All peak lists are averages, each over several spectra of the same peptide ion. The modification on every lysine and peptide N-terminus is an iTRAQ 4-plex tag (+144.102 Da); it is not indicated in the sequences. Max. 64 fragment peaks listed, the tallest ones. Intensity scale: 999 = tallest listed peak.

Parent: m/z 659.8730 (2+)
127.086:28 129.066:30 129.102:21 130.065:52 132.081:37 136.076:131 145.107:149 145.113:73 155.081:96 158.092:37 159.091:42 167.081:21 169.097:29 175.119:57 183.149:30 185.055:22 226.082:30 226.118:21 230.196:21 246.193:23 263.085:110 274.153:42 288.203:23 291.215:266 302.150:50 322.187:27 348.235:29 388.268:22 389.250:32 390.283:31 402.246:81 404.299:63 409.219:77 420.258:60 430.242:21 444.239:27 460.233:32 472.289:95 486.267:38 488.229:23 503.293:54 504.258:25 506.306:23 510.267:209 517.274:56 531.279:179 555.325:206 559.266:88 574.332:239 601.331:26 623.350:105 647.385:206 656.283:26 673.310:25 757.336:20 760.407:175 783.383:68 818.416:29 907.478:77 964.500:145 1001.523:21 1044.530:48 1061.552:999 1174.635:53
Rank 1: IPGFWANTLR
Match confidence: firm, 99%
Elemental formula: C60[13C]3H95N16[15N]O14; Explained intensity: 50%; Bonds covered: 9 of 9; Order taken from the database: none
What each peak is:
m/z 127.086: int. PG-CO
m/z 145.107: cleaved tag
m/z 155.081: int. PG
m/z 158.092: y1-NH3
m/z 159.091: immonium W
m/z 175.119: y1
m/z 230.196: a1
m/z 288.203: y2
m/z 302.150: int. PGF
m/z 389.250: y3
m/z 486.267: y4-NH3
m/z 488.229: int. PGFW
m/z 503.293: y4
m/z 531.279: y9++
m/z 559.266: int. PGFWA
m/z 574.332: y5
m/z 673.310: int. PGFWAN
m/z 760.407: y6
m/z 907.478: y7
m/z 964.500: y8
m/z 1044.530: y9-NH3
m/z 1061.552: y9

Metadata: This one is from Plasmodium falciparum. Peptide fragmentation: HCD.